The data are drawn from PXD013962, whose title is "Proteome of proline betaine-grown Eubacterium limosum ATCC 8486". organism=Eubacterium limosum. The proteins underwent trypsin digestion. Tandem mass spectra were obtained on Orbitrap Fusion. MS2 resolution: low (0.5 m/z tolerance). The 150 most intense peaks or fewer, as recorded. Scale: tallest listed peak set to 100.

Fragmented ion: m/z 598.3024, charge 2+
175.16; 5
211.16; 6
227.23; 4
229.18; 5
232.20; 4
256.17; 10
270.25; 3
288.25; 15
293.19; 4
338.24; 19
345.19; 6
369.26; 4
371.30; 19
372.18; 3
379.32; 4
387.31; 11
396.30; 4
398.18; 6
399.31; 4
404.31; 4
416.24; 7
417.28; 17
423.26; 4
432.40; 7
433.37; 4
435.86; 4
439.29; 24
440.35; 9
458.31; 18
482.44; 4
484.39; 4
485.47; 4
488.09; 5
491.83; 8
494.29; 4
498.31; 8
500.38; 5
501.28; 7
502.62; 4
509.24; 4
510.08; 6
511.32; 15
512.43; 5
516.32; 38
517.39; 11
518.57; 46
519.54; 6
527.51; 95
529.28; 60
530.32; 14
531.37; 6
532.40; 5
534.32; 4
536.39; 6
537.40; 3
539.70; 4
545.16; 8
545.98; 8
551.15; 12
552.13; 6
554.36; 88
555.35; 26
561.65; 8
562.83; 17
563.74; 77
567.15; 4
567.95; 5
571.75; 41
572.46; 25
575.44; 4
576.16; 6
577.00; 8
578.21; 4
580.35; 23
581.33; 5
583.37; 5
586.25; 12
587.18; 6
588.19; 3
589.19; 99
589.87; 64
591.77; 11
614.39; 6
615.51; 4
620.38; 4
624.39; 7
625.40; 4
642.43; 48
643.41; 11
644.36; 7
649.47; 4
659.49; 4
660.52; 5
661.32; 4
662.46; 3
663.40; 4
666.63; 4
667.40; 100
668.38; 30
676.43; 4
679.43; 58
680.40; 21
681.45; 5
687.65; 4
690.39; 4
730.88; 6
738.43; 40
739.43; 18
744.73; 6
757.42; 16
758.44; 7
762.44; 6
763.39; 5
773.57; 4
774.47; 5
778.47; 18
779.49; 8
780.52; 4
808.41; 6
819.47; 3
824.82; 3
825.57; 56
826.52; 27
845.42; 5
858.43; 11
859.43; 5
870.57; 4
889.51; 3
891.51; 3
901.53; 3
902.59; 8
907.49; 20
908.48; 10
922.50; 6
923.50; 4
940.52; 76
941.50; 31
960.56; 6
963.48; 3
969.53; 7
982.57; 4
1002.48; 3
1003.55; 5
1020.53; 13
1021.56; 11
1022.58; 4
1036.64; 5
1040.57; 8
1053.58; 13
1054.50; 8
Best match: AAIDSAIDTYR (prob. 99%)
Formula: C51H82N14O19 | Intensity explained: 50% | Cleavages seen: 10 of 10 | Protein match: Glutamyl-tRNA(Gln) amidotransferase subunit A (gatA, A0AAC9QVC8) | Protein positions: 278-288 | Stretches of unproven order: none
Peak identities: [(175.16, "y1"), (256.17, "b3"), (338.24, "y2"), (371.30, "b4"), (372.18, "b4 iso1"), (439.29, "y3"), (440.35, "y3 iso1"), (458.31, "b5"), (511.32, "b6-H2O"), (512.43, "b6-H2O iso1"), (527.51, "y9²⁺"), (529.28, "b6"), (530.32, "b6 iso1"), (554.36, "y4"), (555.35, "y4 iso1"), (562.83, "y10²⁺"), (589.19, "p-H2O²⁺"), (624.39, "b7-H2O"), (625.40, "b7-H2O iso1"), (642.43, "b7"), (643.41, "b7 iso1"), (667.40, "y5"), (668.38, "y5 iso1"), (738.43, "y6"), (757.42, "b8"), (758.44, "b8 iso1"), (808.41, "y7-NH3"), (825.57, "y7"), (826.52, "y7 iso1"), (858.43, "b9"), (859.43, "b9 iso1"), (922.50, "y8-H2O"), (940.52, "y8"), (941.50, "y8 iso1"), (1003.55, "b10-H2O"), (1053.58, "y9"), (1054.50, "y9 iso1")]